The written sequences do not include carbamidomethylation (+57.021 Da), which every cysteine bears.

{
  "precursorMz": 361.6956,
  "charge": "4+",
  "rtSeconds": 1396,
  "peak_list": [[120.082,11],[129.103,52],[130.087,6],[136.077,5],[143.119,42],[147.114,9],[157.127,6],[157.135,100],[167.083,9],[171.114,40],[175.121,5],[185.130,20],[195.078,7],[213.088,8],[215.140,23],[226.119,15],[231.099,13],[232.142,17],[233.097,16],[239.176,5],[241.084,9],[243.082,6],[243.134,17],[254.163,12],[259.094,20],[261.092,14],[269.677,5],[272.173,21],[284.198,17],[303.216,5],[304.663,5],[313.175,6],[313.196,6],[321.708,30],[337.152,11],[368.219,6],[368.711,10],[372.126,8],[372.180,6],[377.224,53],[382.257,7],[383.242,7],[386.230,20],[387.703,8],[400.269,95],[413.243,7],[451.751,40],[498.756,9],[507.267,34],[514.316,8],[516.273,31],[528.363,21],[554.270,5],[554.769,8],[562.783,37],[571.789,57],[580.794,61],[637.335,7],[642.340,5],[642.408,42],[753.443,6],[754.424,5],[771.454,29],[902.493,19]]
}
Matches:
  VALEEMENKPRK [99%]
Calculated mass: 1442.7551 Da; Mass error: -1.3 ppm; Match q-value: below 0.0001; Observed mass: 1442.753 Da
Interpreted peaks:
  129.103 y1-H2O
  130.087 y1-NH3
  143.119 a2
  147.114 y1
  157.135 int. AL-CO
  171.114 b2
  185.130 int. AL
  215.140 int. LE-CO
  231.099 int. EE-CO
  233.097 int. EM-CO
  241.084 int. EE-H2O
  243.082 int. EM-H2O
  243.134 int. LE
  254.163 int. PR
  259.094 int. EE
  261.092 int. EM
  284.198 b3
  303.216 y2
  313.196 y5-NH3(2+)
  321.708 y5(2+)
  372.180 int. LEE
  377.224 y6-H2O(2+)
  382.257 y3-H2O
  383.242 y3-NH3
  386.230 y6(2+)
  400.269 y3
  413.243 b4
  451.751 y7(2+)
  507.267 y8-H2O(2+)
  516.273 y8(2+)
  528.363 y4
  571.789 y9-H2O(2+)
  580.794 y9(2+)
  637.335 y10(2+)
  642.408 y5
  753.443 y6-H2O
  754.424 y6-NH3
  771.454 y6
  902.493 y7

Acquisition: Proteins were cut into peptides with trypsin. The instrument was Orbitrap Exploris 480, and the fragmentation method was HCD.